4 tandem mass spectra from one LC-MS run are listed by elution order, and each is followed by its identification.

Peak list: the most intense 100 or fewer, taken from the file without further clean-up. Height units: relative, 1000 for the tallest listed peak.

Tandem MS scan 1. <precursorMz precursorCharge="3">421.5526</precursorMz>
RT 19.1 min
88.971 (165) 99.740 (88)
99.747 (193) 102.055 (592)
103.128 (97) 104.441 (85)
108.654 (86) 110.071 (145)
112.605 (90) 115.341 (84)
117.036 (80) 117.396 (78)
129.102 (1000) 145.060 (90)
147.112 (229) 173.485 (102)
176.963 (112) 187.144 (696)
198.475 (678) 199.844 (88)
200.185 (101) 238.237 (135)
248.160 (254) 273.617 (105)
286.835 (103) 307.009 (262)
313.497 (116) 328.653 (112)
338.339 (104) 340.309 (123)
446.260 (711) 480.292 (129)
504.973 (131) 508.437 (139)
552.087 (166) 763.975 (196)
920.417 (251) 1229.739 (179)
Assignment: TLKTDEEPTTK
Certainty: probable, 90%
Fragment annotation: immonium E at 102.055 | y1-H2O at 129.102 | y1 at 147.112 | a2 at 187.144 | y2 at 248.160 | y4 at 446.260 | y8 at 920.417

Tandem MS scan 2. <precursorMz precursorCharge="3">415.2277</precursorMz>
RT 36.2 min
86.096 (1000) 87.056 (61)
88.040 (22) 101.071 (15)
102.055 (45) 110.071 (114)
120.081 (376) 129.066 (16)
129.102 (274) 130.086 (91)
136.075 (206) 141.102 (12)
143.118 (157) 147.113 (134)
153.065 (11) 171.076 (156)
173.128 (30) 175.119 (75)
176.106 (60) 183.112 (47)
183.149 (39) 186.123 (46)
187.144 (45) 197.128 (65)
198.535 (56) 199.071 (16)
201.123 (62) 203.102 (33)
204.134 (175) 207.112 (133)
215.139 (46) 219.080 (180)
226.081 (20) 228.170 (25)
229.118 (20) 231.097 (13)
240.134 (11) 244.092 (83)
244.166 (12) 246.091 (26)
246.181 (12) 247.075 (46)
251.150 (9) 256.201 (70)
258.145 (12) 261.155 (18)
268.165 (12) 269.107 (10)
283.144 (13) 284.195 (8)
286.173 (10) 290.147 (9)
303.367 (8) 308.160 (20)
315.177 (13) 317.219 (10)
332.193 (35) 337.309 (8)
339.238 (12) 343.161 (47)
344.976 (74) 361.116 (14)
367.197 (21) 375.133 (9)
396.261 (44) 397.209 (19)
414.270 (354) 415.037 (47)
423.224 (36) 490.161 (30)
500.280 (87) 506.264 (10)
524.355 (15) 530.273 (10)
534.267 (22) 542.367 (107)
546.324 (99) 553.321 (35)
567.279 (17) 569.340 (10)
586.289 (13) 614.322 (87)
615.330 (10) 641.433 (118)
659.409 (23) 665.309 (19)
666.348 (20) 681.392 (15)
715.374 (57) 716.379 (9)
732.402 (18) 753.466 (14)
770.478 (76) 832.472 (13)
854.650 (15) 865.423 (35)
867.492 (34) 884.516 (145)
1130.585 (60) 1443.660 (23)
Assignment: IDMNEVKPIGK
Certainty: confident, 99%
Fragment annotation: immonium L/I at 86.096 | immonium N at 87.056 | immonium D at 88.040 | immonium E at 102.055 | y1-H2O at 129.102 | y1-NH3 at 130.086 | y1 at 147.113 | y2-H2O at 186.123 | a2 at 201.123 | y2 at 204.134 | b2 at 229.118 | int PIG at 268.165 | y3 at 317.219 | int KPI at 339.238 | int NEV at 343.161 | int DMN at 361.116 | int MNE at 375.133 | y4-H2O at 396.261 | int DMNE at 490.161 | y5 at 542.367 | y6 at 641.433 | y7 at 770.478 | y8-NH3 at 867.492 | y8 at 884.516 | y10 at 1130.585
Probably co-isolated: FTESLMHSYK/3 at m/z 414.86, with y3 at 397.209 | y4 at 534.267 | y5 at 665.309 | y7 at 865.423

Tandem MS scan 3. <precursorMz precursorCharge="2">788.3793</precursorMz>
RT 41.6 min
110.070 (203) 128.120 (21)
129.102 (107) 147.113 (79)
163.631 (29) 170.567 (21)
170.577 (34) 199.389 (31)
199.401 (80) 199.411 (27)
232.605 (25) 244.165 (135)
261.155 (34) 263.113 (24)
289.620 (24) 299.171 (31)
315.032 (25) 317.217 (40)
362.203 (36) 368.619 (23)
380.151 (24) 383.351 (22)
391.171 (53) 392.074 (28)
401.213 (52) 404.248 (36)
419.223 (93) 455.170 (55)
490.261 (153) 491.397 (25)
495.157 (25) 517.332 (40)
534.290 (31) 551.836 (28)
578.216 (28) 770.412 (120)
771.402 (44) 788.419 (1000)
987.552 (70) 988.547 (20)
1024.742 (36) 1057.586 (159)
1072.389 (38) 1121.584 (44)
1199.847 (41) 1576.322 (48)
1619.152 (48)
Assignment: (ac)-M(ox)HQLTDQM(ox)ISGLK
Certainty: probable, 90%
Fragment annotation: immonium H at 110.070 | y1-H2O at 129.102 | y1 at 147.113 | b2-CH4SO at 263.113 | y3 at 317.217 | b3-CH4SO at 391.171 | y4 at 404.248 | b3 at 455.170 | y5 at 517.332 | y10-CH4SO at 1057.586 | y10 at 1121.584

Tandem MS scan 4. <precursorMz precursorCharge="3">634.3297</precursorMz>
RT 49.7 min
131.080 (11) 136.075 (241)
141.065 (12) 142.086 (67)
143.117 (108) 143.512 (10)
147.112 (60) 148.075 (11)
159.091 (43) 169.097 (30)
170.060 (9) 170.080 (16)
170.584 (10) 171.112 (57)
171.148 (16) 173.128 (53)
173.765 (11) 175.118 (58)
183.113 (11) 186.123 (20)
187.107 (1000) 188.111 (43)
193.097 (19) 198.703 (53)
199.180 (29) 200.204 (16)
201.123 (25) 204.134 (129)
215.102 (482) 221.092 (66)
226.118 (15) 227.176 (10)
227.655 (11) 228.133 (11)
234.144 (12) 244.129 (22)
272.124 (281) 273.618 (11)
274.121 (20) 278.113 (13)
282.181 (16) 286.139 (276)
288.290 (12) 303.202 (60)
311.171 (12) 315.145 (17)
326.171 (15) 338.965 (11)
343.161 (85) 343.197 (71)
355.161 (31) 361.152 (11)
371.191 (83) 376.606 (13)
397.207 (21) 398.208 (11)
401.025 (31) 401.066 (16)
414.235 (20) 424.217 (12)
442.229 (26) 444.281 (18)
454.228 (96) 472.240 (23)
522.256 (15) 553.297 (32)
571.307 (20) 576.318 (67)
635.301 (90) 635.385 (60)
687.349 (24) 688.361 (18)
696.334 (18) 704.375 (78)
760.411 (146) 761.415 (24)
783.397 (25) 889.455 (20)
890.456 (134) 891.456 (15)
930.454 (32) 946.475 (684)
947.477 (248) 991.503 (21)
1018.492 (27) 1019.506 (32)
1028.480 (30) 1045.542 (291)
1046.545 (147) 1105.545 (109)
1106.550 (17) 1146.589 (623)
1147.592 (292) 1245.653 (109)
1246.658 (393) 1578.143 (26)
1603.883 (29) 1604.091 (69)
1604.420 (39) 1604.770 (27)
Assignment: DVAVGDVVTVGEC(cam)RPLSK
Certainty: confident, 98%
Fragment annotation: int VA-CO at 143.117 | y1 at 147.112 | int VA at 171.112 | int VT-CO at 173.128 | int VT-H2O at 183.113 | a2 at 187.107 | a2 13C at 188.111 | int VT at 201.123 | b2 at 215.102 | int AVG at 228.133 | y2 at 234.144 | int VGD at 272.124 | b3 at 286.139 | int AVGD at 343.161 | int VGDV at 371.191 | a5 at 414.235 | b5-H2O at 424.217 | b5 at 442.229 | y4 at 444.281 | y6 at 760.411 | y6 13C at 761.415 | y7 at 889.455 | y8 at 946.475 | y8 13C at 947.477 | y9 at 1045.542 | y9 13C at 1046.545 | y10 at 1146.589 | y10 13C at 1147.592 | y11 at 1245.653
Probably co-isolated: YGGTWQC(cam)IVGK/2 at m/z 634.81, with y2 at 204.134 | b2 at 221.092 | b3 at 278.113 | y3 at 303.202 | y5 at 576.318 | y6 at 704.375 | y7 at 890.456 | y8 at 991.503 | y10 at 1105.545

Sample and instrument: Sample origin: Schistosoma mansoni. Dissected worm fragments were sonicated, denatured with RapiGest, reduced, alkylated and trypsin-digested; 700 ng of peptides per run were separated over a 90 min gradient on a Q Exactive HF in positive mode with Top16 DDA. Conditions of this sample: material: esophageal fragment of adult worm; time: adult, 45 days after mouse infection. Enzyme used for proteolysis: trypsin. The measurements were made on Q Exactive HF.